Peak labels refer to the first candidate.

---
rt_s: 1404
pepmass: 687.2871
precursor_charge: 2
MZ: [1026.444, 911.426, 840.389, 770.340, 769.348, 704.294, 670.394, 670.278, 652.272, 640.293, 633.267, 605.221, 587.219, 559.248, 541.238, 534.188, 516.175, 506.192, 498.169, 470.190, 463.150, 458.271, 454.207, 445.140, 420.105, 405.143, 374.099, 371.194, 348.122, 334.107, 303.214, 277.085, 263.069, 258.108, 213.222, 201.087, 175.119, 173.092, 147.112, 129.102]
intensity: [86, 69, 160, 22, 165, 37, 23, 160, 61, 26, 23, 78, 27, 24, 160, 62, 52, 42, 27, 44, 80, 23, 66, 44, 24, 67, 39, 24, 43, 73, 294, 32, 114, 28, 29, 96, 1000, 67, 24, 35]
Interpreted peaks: {"175.12": "y1 +R", "303.21": "y2 +K", "454.21": "y3 +C(triox)", "541.24": "y4 +S", "670.28": "y5 +E", "769.35": "y6 +V", "840.39": "y7 +A", "911.43": "y8 +A", "1026.44": "y9 +D", "201.09": "b2 +AE", "348.12": "b3 +M(ox)", "463.15": "b4 +D", "534.19": "b5 +A", "605.22": "b6 +A", "704.29": "b7 +V", "652.27": "y5-H2O", "445.14": "b4-H2O", "470.19": "b5-CH4SO", "516.18": "b5-H2O", "587.22": "b6-H2O", "640.29": "b7-CH4SO", "173.09": "a2", "506.19": "a5", "258.11": "DAA internal", "263.07": "M(ox)D internal", "277.09": "EM(ox) internal", "334.11": "M(ox)DA internal", "371.19": "AAVE internal", "405.14": "M(ox)DAA internal"}
Peptide matches: {"AEM(ox)DAAVESC(triox)KR": "fairly confident, 90%"}
PTMs: oxidation on M3 and trioxidation on C10
Calculated monoisotopic mass: 1372.5599 Da
Intensity explained: 92%
Backbone bonds with an ion: 10 of 11
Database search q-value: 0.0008
From protein: Methylmalonate-semialdehyde/malonate-semialdehyde dehydrogenase [acylating], mitochondrial (Aldh6a1, Q9EQ20)
Measured neutral mass: 1372.560 Da
Order taken from the database: A1-E2

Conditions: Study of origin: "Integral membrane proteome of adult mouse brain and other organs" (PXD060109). Taxonomy: Mus musculus. Experimental condition: genotype: wild type; material: bladder; extract: integral membrane fraction (carbonate-extracted); time: adult. Digestion of the proteins employed trypsin.